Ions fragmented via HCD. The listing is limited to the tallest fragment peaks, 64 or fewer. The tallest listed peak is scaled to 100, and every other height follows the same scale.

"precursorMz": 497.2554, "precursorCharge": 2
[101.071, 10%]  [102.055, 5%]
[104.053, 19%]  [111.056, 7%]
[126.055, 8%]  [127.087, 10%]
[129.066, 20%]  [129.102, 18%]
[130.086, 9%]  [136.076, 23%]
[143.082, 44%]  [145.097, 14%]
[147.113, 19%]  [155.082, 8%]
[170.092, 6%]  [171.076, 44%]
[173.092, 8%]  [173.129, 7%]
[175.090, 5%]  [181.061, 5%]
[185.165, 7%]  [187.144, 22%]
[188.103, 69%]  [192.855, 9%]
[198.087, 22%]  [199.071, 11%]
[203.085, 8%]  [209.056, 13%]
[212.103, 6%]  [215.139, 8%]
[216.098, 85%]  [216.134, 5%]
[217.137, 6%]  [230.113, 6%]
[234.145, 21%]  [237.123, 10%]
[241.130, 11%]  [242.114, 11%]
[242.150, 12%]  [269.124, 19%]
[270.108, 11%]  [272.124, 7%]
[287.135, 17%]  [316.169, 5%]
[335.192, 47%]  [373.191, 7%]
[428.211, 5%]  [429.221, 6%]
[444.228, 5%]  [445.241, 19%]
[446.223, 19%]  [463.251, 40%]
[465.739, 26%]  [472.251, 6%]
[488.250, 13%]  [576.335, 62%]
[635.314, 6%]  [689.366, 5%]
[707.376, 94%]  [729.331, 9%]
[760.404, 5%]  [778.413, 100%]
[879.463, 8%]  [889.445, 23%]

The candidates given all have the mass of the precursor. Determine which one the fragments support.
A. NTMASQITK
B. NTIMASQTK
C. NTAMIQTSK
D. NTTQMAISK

Answer: C
A count of matched b and y ions gives 5 for A, 5 for B, 10 for C and 5 for D.

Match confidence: almost certain, 99%
Marked peaks:
* 101.071 = imm Q
* 104.053 = imm M
* 129.102 = y1-18
* 130.086 = y1-17
* 145.097 = internal TA-28
* 147.113 = y1
* 155.082 = internal TA-18
* 173.092 = internal TA
* 175.090 = internal AM-28
* 188.103 = a2
* 198.087 = b2-18
* 199.071 = b2-17
* 203.085 = internal AM
* 212.103 = internal QT-18
* 216.098 = b2
* 216.134 = y2-18
* 230.113 = internal QT
* 234.145 = y2
* 242.150 = internal IQ
* 269.124 = b3-18
* 270.108 = b3-17
* 287.135 = b3
* 316.169 = internal AMI
* 335.192 = y3
* 373.191 = internal MIQ
* 444.228 = internal AMIQ
* 445.241 = y4-18
* 446.223 = y4-17
* 463.251 = y4
* 488.250 = prec-18^2
* 576.335 = y5
* 689.366 = y6-18
* 707.376 = y6
* 760.404 = y7-18
* 778.413 = y7
* 879.463 = y8